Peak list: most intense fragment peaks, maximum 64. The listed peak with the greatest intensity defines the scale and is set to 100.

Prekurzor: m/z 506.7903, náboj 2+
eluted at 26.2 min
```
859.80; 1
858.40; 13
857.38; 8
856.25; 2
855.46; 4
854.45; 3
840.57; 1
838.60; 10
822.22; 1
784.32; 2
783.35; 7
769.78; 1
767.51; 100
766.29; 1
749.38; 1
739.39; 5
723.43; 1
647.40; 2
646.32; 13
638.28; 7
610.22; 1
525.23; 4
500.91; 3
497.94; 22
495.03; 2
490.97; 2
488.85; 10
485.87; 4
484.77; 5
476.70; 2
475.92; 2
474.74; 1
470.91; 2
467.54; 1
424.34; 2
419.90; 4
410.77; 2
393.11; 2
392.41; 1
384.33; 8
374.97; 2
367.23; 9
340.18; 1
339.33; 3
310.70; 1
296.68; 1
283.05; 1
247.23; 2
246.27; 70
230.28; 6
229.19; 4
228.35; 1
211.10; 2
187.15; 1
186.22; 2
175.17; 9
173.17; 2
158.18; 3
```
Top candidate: (tmt)-HGTIEAR
Match probability: 95%
Other contenders: none
Formula: C40[13C]4H74N13[15N]O13
Precursor error: -0.4 ppm
Bonds covered: 6 of 6
Fragment assignments:
  158.18 y1-NH3+
  175.17 y1+
  229.19 y2-NH3+
  246.27 y2+
  339.33 a1+
  367.23 b1+
  424.34 b2+
  497.94 parent-H2O++
  525.23 b3+
  638.28 b4+
  646.32 y6+
  647.40 y6+ iso1
  739.39 a5+
  767.51 b5+
  838.60 b6+

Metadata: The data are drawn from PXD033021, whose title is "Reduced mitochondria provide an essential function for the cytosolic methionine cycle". Sampled organism(s): Paratrimastix pyriformis. Experimental condition: material: cells; tmt channels: differential centrifugation subcellular fractions (LOPIT). For digestion, trypsin was used. Which instrument and fragmentation? Orbitrap Fusion and CID. MS2 resolution: low (0.5 m/z tolerance).